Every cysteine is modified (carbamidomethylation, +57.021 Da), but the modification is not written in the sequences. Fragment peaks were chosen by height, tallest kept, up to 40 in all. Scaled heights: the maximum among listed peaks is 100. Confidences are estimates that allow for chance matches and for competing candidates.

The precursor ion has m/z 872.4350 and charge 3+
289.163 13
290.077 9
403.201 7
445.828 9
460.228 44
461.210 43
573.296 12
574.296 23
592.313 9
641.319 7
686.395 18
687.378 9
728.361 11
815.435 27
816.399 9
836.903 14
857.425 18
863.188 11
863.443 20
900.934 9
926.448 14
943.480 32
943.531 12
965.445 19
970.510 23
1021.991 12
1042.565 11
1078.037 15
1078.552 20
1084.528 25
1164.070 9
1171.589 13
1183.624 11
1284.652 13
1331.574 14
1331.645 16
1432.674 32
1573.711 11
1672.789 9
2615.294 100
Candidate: GRDTLGQEINVTCEVQQLLGN[Deamidated]NR
Estimated confidence: 0.80
Close rivals: GRDTLGQEINVTCEVQQ[Deamidated]LLGNNR, 0.15
Species: Arabidopsis thaliana | Neutral mass: 2614.283 Da
Fragment annotation (top candidate):
2615.294,prec
461.210,y4
943.480,y8
1432.674,y12
815.435,y7
1084.528,b10
574.296,y5
970.510,b9
857.425,b8
1331.645,y11
1078.037,b19²⁺
836.903,b15²⁺
1171.589,y10
1284.652,b12
289.163,y2
1183.624,b11
1042.565,y9
728.361,b7
1573.711,b14
1164.070,b21²⁺
592.313,b11²⁺
687.378,y6
900.934,b16²⁺
1672.789,b15

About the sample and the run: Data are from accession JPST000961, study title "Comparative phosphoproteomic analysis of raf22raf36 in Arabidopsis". Species of origin: Arabidopsis thaliana. The peptides result from digestion with trypsin. Instrument | TripleTOF 5600.